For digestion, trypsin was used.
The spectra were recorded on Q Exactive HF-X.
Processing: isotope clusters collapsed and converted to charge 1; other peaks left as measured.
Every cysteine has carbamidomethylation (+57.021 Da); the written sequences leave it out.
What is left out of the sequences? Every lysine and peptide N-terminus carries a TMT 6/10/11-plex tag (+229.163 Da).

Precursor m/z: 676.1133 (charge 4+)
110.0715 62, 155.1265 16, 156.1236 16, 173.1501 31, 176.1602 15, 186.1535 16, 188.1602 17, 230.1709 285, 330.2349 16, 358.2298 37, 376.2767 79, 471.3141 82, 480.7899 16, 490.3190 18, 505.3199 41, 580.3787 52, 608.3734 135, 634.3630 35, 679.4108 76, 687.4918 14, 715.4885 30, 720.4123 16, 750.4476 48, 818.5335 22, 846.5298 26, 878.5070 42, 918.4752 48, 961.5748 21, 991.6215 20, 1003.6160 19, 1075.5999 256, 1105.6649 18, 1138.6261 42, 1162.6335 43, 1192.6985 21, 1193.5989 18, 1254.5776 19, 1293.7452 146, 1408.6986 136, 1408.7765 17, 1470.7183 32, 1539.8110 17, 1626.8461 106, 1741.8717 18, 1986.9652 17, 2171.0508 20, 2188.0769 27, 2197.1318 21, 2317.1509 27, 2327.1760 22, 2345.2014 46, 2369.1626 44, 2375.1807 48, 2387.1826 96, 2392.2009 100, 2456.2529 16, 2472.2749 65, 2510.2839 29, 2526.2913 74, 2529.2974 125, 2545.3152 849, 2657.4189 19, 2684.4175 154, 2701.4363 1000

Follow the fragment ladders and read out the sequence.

Precursor m/z = 676.1133, charge = 4+, neutral mass = 2700.424 Da.

y ladder, read from the C-terminal end, beginning with water plus a proton (19.018):
y1 376.2767: +357.2589 = K(+229.16)
y2 505.3199: +129.0432 = E
y3 634.3630: +129.0431 = E
y4 991.6215: +357.2585 = K(+229.16)
y5 1105.6649: +114.0434 = N
y6 1192.6985: +87.0336 = S
y7 1293.7452: +101.0467 = T
y8 1408.7765: +115.0313 = D
y9 1539.8110: +131.0345 = M
y10 1626.8461: +87.0351 = S
y11 1741.8717: +115.0256 = D
y13 1986.9652: +245.0935 = a gap (could be M + N, in either order)
What remains between the final y ion and the whole peptide (MH+)? 714.47 = a gap (could be K(+229.16) + Q, after taking off the terminal +229.16, in either order)

The b ions, taken from the N-terminus, build up from a proton (1.007):
b1 358.2298: +357.2225 = Q with the terminal +229.16
b2 715.4885: +357.2587 = K(+229.16)
b3 846.5298: +131.0413 = M
b5 1075.5999: +229.0701 = a gap (could be D + N, in either order)
b6 1162.6335: +87.0336 = S
b8 1408.6986: +246.0651 = a gap (could be D + M, in either order)
b 2197.1318: +788.4332 = a stretch of undetermined residues
From the final b ion to the whole peptide (MH+ minus water): 486.29 = a gap (could be E + K(+229.16), in either order)

Across the two ladders, b 846.5298 to the complement of y 1741.8717: 114.04 = N

The peptide matched here is QKMNDSMDTSNKEEK; its mass is calculated as 2700.423 Da.

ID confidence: 0.99
Peak identities:
376.28: y(1)
505.32: y(2)
634.36: y(3)
991.62: y(4)
1105.66: y(5)
1192.70: y(6)
1293.75: y(7)
1408.78: y(8)
1539.81: y(9)
1626.85: y(10)
1741.87: y(11)
1986.97: y(13)
358.23: b(1)
715.49: b(2)
846.53: b(3)
480.79: b(4)²⁺
1075.60: b(5)
1162.63: b(6)
1408.70: b(8)
2197.13: b(13)
2327.18: y(14)-NH3
330.23: a(1)
687.49: a(2)
818.53: a(3)
2701.44: precursor
230.17: cleaved tag